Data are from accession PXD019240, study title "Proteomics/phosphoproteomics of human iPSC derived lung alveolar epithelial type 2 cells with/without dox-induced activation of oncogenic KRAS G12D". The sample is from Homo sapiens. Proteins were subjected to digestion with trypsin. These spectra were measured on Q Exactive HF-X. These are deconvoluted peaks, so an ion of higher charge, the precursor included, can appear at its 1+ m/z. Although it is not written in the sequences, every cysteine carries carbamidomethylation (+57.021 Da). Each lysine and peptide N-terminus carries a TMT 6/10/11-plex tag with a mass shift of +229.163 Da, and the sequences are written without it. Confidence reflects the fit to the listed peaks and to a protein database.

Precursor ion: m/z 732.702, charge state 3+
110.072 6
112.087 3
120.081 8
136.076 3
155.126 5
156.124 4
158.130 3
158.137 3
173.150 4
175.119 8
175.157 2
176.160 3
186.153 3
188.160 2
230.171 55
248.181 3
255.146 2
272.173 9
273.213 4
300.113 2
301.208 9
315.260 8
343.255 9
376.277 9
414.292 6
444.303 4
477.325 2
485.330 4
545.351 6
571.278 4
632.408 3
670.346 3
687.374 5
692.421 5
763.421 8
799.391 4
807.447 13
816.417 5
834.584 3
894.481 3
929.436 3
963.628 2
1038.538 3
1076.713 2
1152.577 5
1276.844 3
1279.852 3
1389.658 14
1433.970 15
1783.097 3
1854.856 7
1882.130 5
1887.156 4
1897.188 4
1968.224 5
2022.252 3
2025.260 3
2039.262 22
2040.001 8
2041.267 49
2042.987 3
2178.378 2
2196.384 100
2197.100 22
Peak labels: y1 +R at 175.119 | y2 +P at 272.173 | y5 +VCR at 687.374 | y6 +E at 816.417 | y12 at 1389.658 | b1 +I at 343.255 | b2 +T at 444.303 | b3 +T at 545.351 | b4 +F at 692.421 | b5 +D at 807.447 | b6 +S at 894.481 | b8 +SG at 1038.538 | b9 +N at 1152.577 | y2-17 at 255.146 | y4-17 at 571.278 | y5-17 at 670.346 | y6-17 at 799.391 | a1 at 315.260 | immonium R-17 at 112.087 | immonium F at 120.081 | tag ion at 230.171
Suggested sequence: ITTFDSSGNVEEVCRPR, probability 99%
Mods: only the fixed ones
Elemental formula: C89[13C]4H151N26[15N]O32S
Calculated mass: 2195.0844 Da
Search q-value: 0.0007
Protein match: Tubby-related protein 4 (TULP4, Q9NRJ4)
Organism: Homo sapiens
Precursor neutral mass: 2195.084 Da
Order not fixed by the main ion series: S7-G8, V10-E11, V13-R15